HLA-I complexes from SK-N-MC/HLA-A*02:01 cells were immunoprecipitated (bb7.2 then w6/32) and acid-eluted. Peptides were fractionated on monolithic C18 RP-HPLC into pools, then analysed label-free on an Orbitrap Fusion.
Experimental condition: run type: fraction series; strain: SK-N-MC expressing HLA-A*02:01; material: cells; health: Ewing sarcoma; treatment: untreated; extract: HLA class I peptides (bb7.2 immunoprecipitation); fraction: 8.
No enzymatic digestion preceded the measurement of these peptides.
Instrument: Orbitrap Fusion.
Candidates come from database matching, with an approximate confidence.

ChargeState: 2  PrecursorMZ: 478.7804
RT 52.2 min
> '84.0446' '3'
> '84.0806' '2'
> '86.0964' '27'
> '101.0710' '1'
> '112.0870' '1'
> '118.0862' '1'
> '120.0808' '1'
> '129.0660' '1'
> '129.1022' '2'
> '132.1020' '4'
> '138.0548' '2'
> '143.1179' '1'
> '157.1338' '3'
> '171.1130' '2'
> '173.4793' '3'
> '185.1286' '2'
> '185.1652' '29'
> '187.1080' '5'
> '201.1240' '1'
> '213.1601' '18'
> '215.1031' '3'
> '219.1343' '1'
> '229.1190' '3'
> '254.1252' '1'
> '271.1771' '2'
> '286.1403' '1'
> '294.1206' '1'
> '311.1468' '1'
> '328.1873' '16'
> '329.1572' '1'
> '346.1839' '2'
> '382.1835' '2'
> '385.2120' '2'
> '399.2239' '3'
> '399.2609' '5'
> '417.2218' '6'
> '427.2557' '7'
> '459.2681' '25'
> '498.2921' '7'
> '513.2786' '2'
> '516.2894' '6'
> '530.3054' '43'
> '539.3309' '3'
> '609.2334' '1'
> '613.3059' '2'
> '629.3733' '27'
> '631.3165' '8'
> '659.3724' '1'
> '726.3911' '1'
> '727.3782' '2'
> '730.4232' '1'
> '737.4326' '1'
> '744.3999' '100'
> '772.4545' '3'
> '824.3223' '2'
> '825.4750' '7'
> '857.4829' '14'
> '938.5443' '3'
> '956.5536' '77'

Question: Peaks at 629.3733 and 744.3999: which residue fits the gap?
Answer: The gap equals 115.0266 and corresponds to aspartate (D), which has a residue mass of 115.0269.

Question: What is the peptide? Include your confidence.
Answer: VLDVAGNRL
How sure: 99%

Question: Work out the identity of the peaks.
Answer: 86.0964 [imm. L/I], 101.0710 [internal AG-CO], 112.0870 [imm. R-NH3], 129.0660 [internal AG], 132.1020 [y1], 143.1179 [internal VA-CO], 171.1130 [internal VA], 185.1652 [a2], 187.1080 [internal DV-CO], 201.1240 [internal LD-CO], 213.1601 [b2], 215.1031 [internal DV], 229.1190 [internal LD], 271.1771 [y2-NH3], 286.1403 [internal DVA], 328.1873 [b3], 399.2239 [internal LDVA], 399.2609 [a4], 427.2557 [b4], 459.2681 [y4], 498.2921 [b5], 513.2786 [y5-NH3], 530.3054 [y5], 629.3733 [y6], 726.3911 [y7-H2O], 727.3782 [y7-NH3], 744.3999 [y7], 857.4829 [y8], 956.5536 [precursor]